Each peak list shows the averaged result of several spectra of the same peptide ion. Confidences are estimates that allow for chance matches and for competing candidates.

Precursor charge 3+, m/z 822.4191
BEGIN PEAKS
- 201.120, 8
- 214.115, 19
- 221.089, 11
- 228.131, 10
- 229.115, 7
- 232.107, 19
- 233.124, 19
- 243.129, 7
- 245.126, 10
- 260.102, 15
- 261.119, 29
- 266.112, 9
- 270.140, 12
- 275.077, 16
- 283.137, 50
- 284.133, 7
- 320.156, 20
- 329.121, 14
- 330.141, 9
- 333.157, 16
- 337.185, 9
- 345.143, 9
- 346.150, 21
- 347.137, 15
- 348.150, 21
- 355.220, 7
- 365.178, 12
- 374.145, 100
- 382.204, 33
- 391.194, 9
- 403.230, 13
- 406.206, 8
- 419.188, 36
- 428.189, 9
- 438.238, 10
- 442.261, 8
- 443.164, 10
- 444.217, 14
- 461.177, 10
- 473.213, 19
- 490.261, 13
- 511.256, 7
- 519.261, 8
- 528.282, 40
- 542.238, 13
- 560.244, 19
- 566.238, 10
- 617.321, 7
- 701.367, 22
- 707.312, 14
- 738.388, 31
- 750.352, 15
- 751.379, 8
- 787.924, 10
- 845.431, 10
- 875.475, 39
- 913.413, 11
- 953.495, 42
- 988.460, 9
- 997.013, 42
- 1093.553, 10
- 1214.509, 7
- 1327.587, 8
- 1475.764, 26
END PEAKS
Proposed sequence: VNC(cam)VSPYAVPTALSMPHLPQGAR
Confidence in the match: 0.90
Intensity explained: 66%
Fragment ions:
BEGIN PEAKS
- 201.120, 8 [internal LS]
- 214.115, 19 [b2]
- 221.089, 11 [?]
- 228.131, 10 [?]
- 229.115, 7 [?]
- 232.107, 19 [internal C(cam)V-CO]
- 233.124, 19 [internal PY-CO]
- 243.129, 7 [?]
- 245.126, 10 [?]
- 260.102, 15 [internal C(cam)V]
- 261.119, 29 [internal PY]
- 266.112, 9 [?]
- 270.140, 12 [internal PTA]
- 275.077, 16 [internal NC(cam)]
- 283.137, 50 [internal PQG]
- 284.133, 7 [?]
- 320.156, 20 [?]
- 329.121, 14 [internal C(cam)VS-H2O]
- 330.141, 9 [internal SPY-H2O]
- 333.157, 16 [?]
- 337.185, 9 [?]
- 345.143, 9 [?]
- 346.150, 21 [a3]
- 347.137, 15 [internal C(cam)VS]
- 348.150, 21 [internal SPY]
- 355.220, 7 [?]
- 365.178, 12 [?]
- 374.145, 100 [b3]
- 382.204, 33 [?]
- 391.194, 9 [?]
- 403.230, 13 [?]
- 406.206, 8 [?]
- 419.188, 36 [internal SPYA]
- 428.189, 9 [?]
- 438.238, 10 [y8++]
- 442.261, 8 [?]
- 443.164, 10 [?]
- 444.217, 14 [?]
- 461.177, 10 [internal NC(cam)VS]
- 473.213, 19 [b4]
- 490.261, 13 [?]
- 511.256, 7 [y5-NH3]
- 519.261, 8 [?]
- 528.282, 40 [y5]
- 542.238, 13 [b5-H2O]
- 560.244, 19 [b5]
- 566.238, 10 [?]
- 617.321, 7 [?]
- 701.367, 22 [?]
- 707.312, 14 [?]
- 738.388, 31 [y14++]
- 750.352, 15 [?]
- 751.379, 8 [y21+++]
- 787.924, 10 [y15++]
- 845.431, 10 [?]
- 875.475, 39 [y8]
- 913.413, 11 [?]
- 953.495, 42 [y18++]
- 988.460, 9 [?]
- 997.013, 42 [y19++]
- 1093.553, 10 [y10]
- 1214.509, 7 [?]
- 1327.587, 8 [?]
- 1475.764, 26 [y14]
END PEAKS

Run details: The sample was sourced from Zea mays. Fragmentation used: CID.